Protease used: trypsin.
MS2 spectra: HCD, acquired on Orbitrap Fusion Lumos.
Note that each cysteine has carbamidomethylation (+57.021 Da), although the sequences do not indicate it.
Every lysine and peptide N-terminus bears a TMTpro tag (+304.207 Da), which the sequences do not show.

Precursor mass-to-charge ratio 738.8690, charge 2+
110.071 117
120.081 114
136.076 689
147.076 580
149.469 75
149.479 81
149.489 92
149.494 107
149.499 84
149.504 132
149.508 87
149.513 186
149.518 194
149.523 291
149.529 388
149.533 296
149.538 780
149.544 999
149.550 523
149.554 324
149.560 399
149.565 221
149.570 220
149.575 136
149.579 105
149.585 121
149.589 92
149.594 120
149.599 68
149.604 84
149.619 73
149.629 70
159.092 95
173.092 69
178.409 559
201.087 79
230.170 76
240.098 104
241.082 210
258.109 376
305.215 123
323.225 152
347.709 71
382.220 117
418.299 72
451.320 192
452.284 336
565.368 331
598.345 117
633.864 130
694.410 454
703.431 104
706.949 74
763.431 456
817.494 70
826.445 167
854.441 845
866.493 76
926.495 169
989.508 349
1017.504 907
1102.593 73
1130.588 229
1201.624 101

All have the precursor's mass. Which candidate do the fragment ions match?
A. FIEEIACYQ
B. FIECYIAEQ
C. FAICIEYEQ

It's B: FIECYIAEQ. Count of matched b and y ions: 4 for A, 8 for B and 3 for C.

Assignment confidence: 0.99
Explained peaks: imm F = 120.08; imm Y = 136.08; y1 = 147.08; y2-H2O = 258.11; cleaved tag = 305.22; b1 = 452.28; b2 = 565.37; b3 = 694.41; a4 = 826.45; b4 = 854.44; a5 = 989.51; b5 = 1017.50; a6 = 1102.59; b6 = 1130.59; b7 = 1201.62